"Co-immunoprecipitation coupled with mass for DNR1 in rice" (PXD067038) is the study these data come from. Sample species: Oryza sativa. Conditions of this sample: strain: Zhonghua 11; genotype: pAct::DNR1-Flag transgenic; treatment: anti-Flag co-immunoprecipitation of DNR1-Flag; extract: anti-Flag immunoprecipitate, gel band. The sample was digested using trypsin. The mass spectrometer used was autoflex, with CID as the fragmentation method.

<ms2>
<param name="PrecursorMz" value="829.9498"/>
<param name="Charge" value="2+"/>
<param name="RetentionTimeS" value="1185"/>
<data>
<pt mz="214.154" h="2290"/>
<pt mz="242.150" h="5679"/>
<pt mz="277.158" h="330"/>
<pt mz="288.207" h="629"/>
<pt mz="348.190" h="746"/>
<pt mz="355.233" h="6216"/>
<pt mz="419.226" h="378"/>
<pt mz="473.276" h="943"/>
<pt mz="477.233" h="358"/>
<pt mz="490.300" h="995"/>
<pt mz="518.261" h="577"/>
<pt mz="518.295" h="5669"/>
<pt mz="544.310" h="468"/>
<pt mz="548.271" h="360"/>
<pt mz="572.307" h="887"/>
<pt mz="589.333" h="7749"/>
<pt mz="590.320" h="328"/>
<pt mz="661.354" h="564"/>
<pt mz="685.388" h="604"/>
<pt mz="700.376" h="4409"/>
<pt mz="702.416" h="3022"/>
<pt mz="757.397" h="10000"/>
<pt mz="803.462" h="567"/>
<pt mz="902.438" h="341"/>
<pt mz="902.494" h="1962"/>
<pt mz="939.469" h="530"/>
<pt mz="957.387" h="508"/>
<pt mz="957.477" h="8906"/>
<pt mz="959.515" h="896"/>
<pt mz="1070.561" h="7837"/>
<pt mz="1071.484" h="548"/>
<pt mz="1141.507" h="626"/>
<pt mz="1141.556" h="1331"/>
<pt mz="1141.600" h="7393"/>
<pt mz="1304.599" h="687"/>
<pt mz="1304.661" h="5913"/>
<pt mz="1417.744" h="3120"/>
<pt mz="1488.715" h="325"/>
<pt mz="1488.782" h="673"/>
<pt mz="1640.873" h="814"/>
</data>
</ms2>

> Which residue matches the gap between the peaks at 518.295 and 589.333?
Peak-to-peak difference 71.038; matches alanine (A), residue mass 71.037.

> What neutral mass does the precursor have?
By the relation M = (m/z − 1.00728) × 2, M is 1657.885 Da.

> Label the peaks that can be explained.
700.376 (y5) | 757.397 (y6) | 957.477 (y8) | 1070.561 (y9) | 1141.600 (y10) | 1304.661 (y11) | 1417.744 (y12) | 1488.782 (y13) | 242.150 (b2) | 355.233 (b3) | 518.295 (b4) | 589.333 (b5) | 702.416 (b6) | 902.494 (b8) | 959.515 (b9) | 939.469 (y8-H2O) | 214.154 (a2) | 490.300 (a4) | 348.190 (int ALY) | 419.226 (int ALYA) | 477.233 (int YALE)

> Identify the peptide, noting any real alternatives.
{"(cam)-LALYALEAGPEWIR": "85%", "none of these": "15%"}

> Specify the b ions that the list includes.
b2, b3, b4, b5, b6, b8 and b9.

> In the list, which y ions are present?
y5, y6, y8, y9, y10, y11, y12 and y13.

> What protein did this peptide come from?
Os01g0178000 protein (P0509B06.2-1, A2ZPW5), residues 276 to 289; number of other genes with the same peptide: 1.